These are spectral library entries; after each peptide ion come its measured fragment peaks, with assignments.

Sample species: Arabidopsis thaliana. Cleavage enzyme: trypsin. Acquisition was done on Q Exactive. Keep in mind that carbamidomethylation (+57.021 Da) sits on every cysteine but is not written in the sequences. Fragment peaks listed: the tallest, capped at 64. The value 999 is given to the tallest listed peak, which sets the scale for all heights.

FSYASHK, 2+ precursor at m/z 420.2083
120.082 999 immonium F
120.428 11
129.103 93 y1-H2O
130.087 56 y1-NH3
136.077 202 immonium Y
147.114 81 y1
156.078 21
157.061 31
159.093 14
162.092 119
175.121 47
197.105 16 int(SH-CO)
203.068 14
207.114 273 a2
223.109 52 int(SY-CO)
225.099 70 int(SH)
235.109 74 b2
243.111 16
246.128 18
249.160 12
251.103 11 int(SY)
255.154 15
258.147 14
260.114 11
260.198 13
261.201 33
266.164 76 y2-H2O
276.157 13
278.126 11 int(ASH-H2O)
284.173 106 y2
296.136 33 int(ASH)
297.483 11
303.158 13 y5++
314.146 11
318.157 12
346.676 11 y6++
353.195 14 y3-H2O
371.207 126 y3
401.262 65
424.232 38 y4-H2O
431.205 40
442.244 128 y4
459.199 35 int(YASH)
477.212 20
518.240 35
528.221 21
546.234 34
564.239 15
587.298 21 y5-H2O
605.308 218 y5
629.306 15
639.301 40
657.300 11
674.331 22 y6-H2O
692.341 260 y6
Match confidence: 99%

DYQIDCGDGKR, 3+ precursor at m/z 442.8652
120.082 107
129.103 345
130.087 123
133.043 94 immonium C(cam)
133.061 67
136.076 552 immonium Y
138.067 32
146.061 52
147.114 159
155.082 72
157.134 32
158.093 56 y1-NH3
159.077 61
164.119 58
173.129 51
175.120 463 y1
188.071 29
191.082 82
196.145 110
197.129 225
198.169 26
201.125 62 int(ID-CO)
204.136 26
206.083 52
209.141 282
212.104 71
214.155 120
225.124 28
226.120 24
229.119 27 int(ID)
233.094 79
237.136 140
239.096 56
249.161 24
251.104 999 a2
276.066 26 int(DC)
279.099 64 b2
337.654 25 y6-H2O++
338.148 54 y6-NH3++
339.165 25
340.158 52
346.662 178 y6++
360.237 284 y3
369.226 310
404.175 167 y7++
475.262 57 y4
482.310 107
515.744 175 y9-H2O++
516.242 211 y9-H2O++ isotope
516.735 118
532.288 278 y5
572.316 71
597.339 101
607.326 30
646.392 358
648.386 27
692.317 277 y6
728.405 53
745.459 132
759.423 24
770.384 52
785.437 99
786.437 101
807.344 413 y7
Match confidence: 99%